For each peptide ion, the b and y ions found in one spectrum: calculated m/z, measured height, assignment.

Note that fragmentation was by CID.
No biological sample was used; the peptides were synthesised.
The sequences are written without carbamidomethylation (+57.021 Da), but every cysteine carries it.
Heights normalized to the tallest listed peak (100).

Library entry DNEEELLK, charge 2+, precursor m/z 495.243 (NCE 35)
147.1128:17 [y1]
230.0771:37 [b2]
260.1969:40 [y2]
316.1867:2 [y5^2]
359.1198:27 [b3]
373.2809:32 [y3]
380.7080:8 [y6^2]
437.7295:22 [y7^2]
488.1623:11 [b4]
502.3235:29 [y4]
617.2050:9 [b5]
631.3661:77 [y5]
730.2890:18 [b6]
760.4087:100 [y6]
843.3730:35 [b7]
874.4517:2 [y7]

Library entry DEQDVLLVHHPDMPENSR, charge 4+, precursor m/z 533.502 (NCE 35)
175.1190:1 [y1]
188.6006:1 [y3^2]
245.0768:21 [b2]
253.1219:1 [y4^2]
262.1510:3 [y2]
301.6483:26 [y5^2]
361.4943:1 [y9^3]
367.1685:5 [y6^2]
373.1354:4 [b3]
376.1939:22 [y3]
396.1999:1 [b10^3]
407.1806:3 [y10^3]
424.6820:2 [y7^2]
428.5508:1 [b11^3]
440.2034:5 [y11^3]
466.8931:18 [b12^3]
473.2084:29 [y8^2]
477.8981:12 [y12^3]
488.1623:7 [b4]
505.2365:17 [y4]
510.5733:25 [b13^3]
515.5928:20 [y13^3]
525.2667:10 [b9^2]
541.7378:5 [y9^2]
542.9242:2 [b14^3]
548.6156:24 [y14^3]
585.9384:12 [b15^3]
587.2308:100 [b5]
593.7962:13 [b10^2]
602.2892:29 [y5]
610.2673:24 [y10^2]
623.9527:78 [b16^3]
642.3226:1 [b11^2]
652.9634:1 [b17^3]
659.8015:19 [y11^2]
672.6583:6 [y17^3]
699.8361:26 [b12^2]
700.3148:26 [b6]
716.3435:33 [y12^2]
733.3298:7 [y6]
765.3563:31 [b13^2]
772.8856:11 [y13^2]
813.3989:5 [b7]
848.3567:1 [y7]
878.4040:2 [b15^2]
879.9332:1 [y15^2]
912.4673:1 [b8]
935.4254:1 [b16^2]
943.9625:1 [y16^2]
945.4095:3 [y8]
1008.4838:1 [y17^2]
1049.5262:1 [b9]
1082.4684:1 [y9]
1186.5851:1 [b10]

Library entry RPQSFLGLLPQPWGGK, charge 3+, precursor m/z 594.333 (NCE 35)
204.1343:1 [y2]
224.1212:1 [y4^2]
235.1295:1 [b4^2]
254.1611:1 [b2]
261.1557:2 [y3]
336.6768:1 [y6^2]
365.2057:1 [b6^2]
382.2197:1 [b3]
385.2032:34 [y7^2]
393.7165:1 [b7^2]
441.7452:6 [y8^2]
447.2350:3 [y4]
450.2585:13 [b8^2]
469.2518:2 [b4]
498.2873:9 [y9^2]
506.8005:100 [b9^2]
544.2878:8 [y5]
555.3269:7 [b10^2]
583.3400:23 [y11^2]
616.3202:4 [b5]
619.3562:6 [b11^2]
667.8826:2 [b12^2]
672.3464:3 [y6]
700.3903:3 [y13^2]
729.4042:1 [b6]
760.9222:6 [b13^2]
764.4196:5 [y14^2]
769.3992:67 [y7]
786.4257:3 [b7]
789.4330:2 [b14^2]
812.9459:3 [y15^2]
817.9437:7 [b15^2]
882.4832:3 [y8]
899.5098:11 [b8]
995.5673:1 [y9]
1012.5938:11 [b9]
1109.6466:1 [b10]
1237.7052:1 [b11]

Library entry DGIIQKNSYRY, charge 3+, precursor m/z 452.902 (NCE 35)
173.0557:2 [b2]
182.0812:4 [y1]
251.1264:1 [y3^2]
286.1397:23 [b3]
294.6425:2 [y4^2]
328.1923:1 [b6^2]
338.1823:7 [y2]
351.6639:1 [y5^2]
385.2138:3 [b7^2]
399.2238:7 [b4]
415.7114:7 [y6^2]
428.7298:8 [b8^2]
479.7407:15 [y7^2]
501.2456:9 [y3]
510.2614:1 [b9^2]
527.2824:40 [b5]
536.2827:100 [y8^2]
588.2776:22 [y4]
588.3120:22 [b10^2]
592.8248:13 [y9^2]
621.3355:2 [y10^2]
655.3774:3 [b6]
702.3206:2 [y5]
769.4203:1 [b7]
830.4155:1 [y6]
856.4523:1 [b8]
958.4741:1 [y7]
1175.6167:1 [b10]

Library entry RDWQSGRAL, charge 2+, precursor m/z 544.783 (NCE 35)
203.1390:5 [y2]
252.1505:1 [y5^2]
272.1353:52 [b2]
316.1797:1 [y6^2]
337.1562:1 [b5^2]
359.2401:3 [y3]
409.2194:1 [y7^2]
416.2616:6 [y4]
443.7176:100 [b7^2]
458.2146:11 [b3]
466.7329:4 [y8^2]
503.2936:19 [y5]
586.2732:21 [b4]
631.3522:7 [y6]
673.3052:12 [b5]
730.3267:10 [b6]
817.4315:81 [y7]
886.4278:1 [b7]
932.4584:17 [y8]
957.4650:1 [b8]

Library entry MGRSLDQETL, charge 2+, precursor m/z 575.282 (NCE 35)
189.0692:1 [b2]
233.1496:20 [y2]
345.1703:6 [b3]
362.1922:3 [y3]
394.6896:2 [b7^2]
432.2024:2 [b4]
459.2109:15 [b8^2]
490.2508:8 [y4]
509.7347:100 [b9^2]
509.7618:100 [y9^2]
545.2864:14 [b5]
605.2777:3 [y5]
660.3134:27 [b6]
718.3618:1 [y6]
788.3719:18 [b7]
805.3938:3 [y7]
917.4146:42 [b8]
961.4949:1 [y8]
1018.4622:7 [b9]
1018.5164:7 [y9]

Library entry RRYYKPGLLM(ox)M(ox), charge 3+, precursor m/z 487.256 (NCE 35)
157.1084:2 [b2^2]
166.0532:19 [y1]
238.6400:1 [b3^2]
313.0887:18 [y2]
313.2095:18 [b2]
320.1717:1 [b4^2]
384.2192:17 [b5^2]
411.2166:97 [y7^2]
426.1727:11 [y3]
432.7456:25 [b6^2]
461.2563:3 [b7^2]
476.2728:1 [b3]
517.7983:26 [b8^2]
539.2568:1 [y4]
574.2800:100 [y9^2]
574.3404:100 [b9^2]
596.2783:1 [y5]
639.3362:9 [b4]
647.8581:96 [b10^2]
652.3305:1 [y10^2]
693.3310:5 [y6]
767.4311:1 [b5]
821.4260:1 [y7]
864.4839:1 [b6]
921.5054:1 [b7]
984.4893:1 [y8]
1034.5894:1 [b8]
1147.5526:1 [y9]
1147.6735:1 [b9]

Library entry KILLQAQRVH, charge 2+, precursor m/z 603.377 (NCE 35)
242.1863:6 [b2]
255.1452:12 [y2]
355.2704:11 [b3]
369.7039:8 [y6^2]
398.2580:4 [b7^2]
411.2463:21 [y3]
426.2459:11 [y7^2]
468.3544:20 [b4]
476.3085:18 [b8^2]
482.7880:61 [y8^2]
525.8428:32 [b9^2]
539.3049:80 [y4]
539.3300:80 [y9^2]
596.4130:10 [b5]
610.3420:32 [y5]
667.4501:10 [b6]
738.4006:69 [y6]
795.5087:13 [b7]
851.4846:50 [y7]
951.6098:18 [b8]
964.5687:46 [y8]
1050.6782:100 [b9]
1077.6527:13 [y9]